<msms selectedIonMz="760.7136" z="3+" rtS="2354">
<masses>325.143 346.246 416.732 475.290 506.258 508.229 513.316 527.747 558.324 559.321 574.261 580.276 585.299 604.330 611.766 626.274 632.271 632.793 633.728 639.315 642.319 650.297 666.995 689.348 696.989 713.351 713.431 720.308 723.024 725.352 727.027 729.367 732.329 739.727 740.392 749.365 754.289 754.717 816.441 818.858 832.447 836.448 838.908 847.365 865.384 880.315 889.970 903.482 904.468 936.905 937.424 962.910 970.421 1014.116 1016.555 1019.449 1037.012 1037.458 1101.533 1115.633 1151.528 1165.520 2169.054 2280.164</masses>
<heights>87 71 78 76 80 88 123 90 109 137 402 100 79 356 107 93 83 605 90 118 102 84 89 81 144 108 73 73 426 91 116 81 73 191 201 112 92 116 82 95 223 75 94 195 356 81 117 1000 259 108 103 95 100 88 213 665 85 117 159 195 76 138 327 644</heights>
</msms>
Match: LPMFGCTDATQVLAEVEEAKK (90%)
Molecular formula: C99H162N24O33S2
Theoretical neutral mass: 2279.1178 Da
Mass error: +0.5 ppm
Explained intensity: 38%
Cleavages seen: 10 of 20
Residues whose order the peaks leave open: P2-C6, T7-T10, E15-V16, A19-K21
Matched peaks:
y8 903.482
b10-H2O 1019.449
y20^3 723.024
y5 604.330
y7 832.447
y9 1016.555
b8-H2O 847.365
y10 1115.633
b11 1165.520
b10 1037.458
p-H2O^3 754.717
y10^2 558.324
y15^2 816.441
y7^2 416.732
y4 475.290
b7-H2O 732.329
y3 346.246

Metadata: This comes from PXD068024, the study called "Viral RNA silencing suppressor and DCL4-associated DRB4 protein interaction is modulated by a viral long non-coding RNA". Sampled organism(s): Nicotiana benthamiana. Sample details: material: leaf; treatment: TurboID-EYFP-p14 (bait); extract: streptavidin enrichment of biotinylated proteins; dose: 200 µM biotin; time: 40 h post-infiltration plus 6 h biotin; method: timsTOF Pro 2, DDA. The peptides come from proteins digested with trypsin.